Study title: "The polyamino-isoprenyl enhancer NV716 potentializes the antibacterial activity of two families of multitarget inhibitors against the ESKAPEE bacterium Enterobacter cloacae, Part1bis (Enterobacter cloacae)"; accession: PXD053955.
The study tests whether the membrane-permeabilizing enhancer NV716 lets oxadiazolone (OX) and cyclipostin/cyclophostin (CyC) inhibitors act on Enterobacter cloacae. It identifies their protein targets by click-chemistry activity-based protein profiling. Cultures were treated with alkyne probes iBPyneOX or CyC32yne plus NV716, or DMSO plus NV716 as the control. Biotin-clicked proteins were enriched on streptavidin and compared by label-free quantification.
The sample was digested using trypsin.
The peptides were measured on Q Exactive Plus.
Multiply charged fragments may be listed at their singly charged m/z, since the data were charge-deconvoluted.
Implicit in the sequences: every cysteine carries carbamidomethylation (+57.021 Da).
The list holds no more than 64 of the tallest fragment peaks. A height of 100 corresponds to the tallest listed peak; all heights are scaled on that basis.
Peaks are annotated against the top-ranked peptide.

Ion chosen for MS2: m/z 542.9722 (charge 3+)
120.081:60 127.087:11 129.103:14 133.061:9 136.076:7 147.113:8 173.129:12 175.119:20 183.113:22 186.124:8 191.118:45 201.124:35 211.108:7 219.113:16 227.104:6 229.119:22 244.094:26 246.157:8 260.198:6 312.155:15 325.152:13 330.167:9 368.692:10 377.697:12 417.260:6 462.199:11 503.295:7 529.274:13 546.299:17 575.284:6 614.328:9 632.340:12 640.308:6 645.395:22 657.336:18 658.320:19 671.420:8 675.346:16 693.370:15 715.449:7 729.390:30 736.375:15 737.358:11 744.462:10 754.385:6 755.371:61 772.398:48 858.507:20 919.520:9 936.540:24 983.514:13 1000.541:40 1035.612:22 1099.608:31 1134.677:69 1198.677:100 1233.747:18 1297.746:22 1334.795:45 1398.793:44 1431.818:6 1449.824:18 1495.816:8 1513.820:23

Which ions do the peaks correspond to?
175.12 y1; 201.12 a2; 211.11 b2-H2O; 229.12 b2; 312.16 b3-H2O; 330.17 b3; 936.54 y8-CH4SO; 983.51 y8-NH3; 1000.54 y8; 1035.61 y9-CH4SO; 1099.61 y9; 1134.68 y10-CH4SO; 1198.68 y10; 1233.75 y11-CH4SO; 1297.75 y11; 1334.80 y12-CH4SO; 1398.79 y12; 1449.82 y13-CH4SO; 1495.82 y13-H2O; 1513.82 y13

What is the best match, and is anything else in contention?
LDTVVVPTNRPM[+15.9949]IR
Probability correct: 99%

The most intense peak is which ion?
Peak at m/z 1198.677, assigned y10: the last 10 residues (VVPTNRPMIR), charge 1+.

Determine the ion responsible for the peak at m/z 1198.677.
Identity of m/z 1198.677: y10 - the last 10 residues (VVPTNRPMIR), charge 1+.

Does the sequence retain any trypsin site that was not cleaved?
Missed sites: 0.

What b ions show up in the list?
b2 and b3.